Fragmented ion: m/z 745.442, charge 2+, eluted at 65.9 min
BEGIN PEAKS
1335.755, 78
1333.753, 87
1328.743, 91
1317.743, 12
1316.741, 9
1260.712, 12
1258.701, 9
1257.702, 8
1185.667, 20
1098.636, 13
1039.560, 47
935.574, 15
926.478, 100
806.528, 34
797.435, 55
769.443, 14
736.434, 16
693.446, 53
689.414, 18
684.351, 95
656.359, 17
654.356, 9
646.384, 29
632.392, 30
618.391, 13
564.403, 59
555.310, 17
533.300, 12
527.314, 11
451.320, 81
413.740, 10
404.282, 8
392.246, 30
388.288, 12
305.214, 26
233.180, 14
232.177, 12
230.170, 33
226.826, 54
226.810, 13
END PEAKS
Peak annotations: [(305.214, "tag ion"), (392.246, "b1"), (451.320, "y1"), (527.314, "a2"), (555.310, "b2"), (564.403, "y2"), (656.359, "a3"), (684.351, "b3"), (693.446, "y3"), (736.434, "parent-H2O^2"), (769.443, "a4"), (797.435, "b4"), (806.528, "y4"), (926.478, "b5"), (935.574, "y5"), (1039.560, "b6"), (1098.636, "y6")]
Possible peptides:
1. (+304.21)-SYEIELK(+304.21) | 0.99
Elemental formula: C56[13C]14H114N10[15N]4O20; Calculated mass: 1488.8685 Da; Explained intensity: 54%; Bonds covered: 6 of 6; Protein match: Fibronectin type-III domain-containing protein (Bd1117, Q6MNW3)

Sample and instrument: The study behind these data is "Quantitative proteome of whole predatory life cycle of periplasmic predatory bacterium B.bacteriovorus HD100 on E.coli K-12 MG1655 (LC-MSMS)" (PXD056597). Sample species: Bdellovibrio bacteriovorus HD100. Experimental condition: strain: HD100 and K-12 MG1655; material: cell pellet; genotype: wild type; medium: Ca/HEPES buffer. Protein cleavage by trypsin. MS/MS acquired on Orbitrap Fusion Lumos.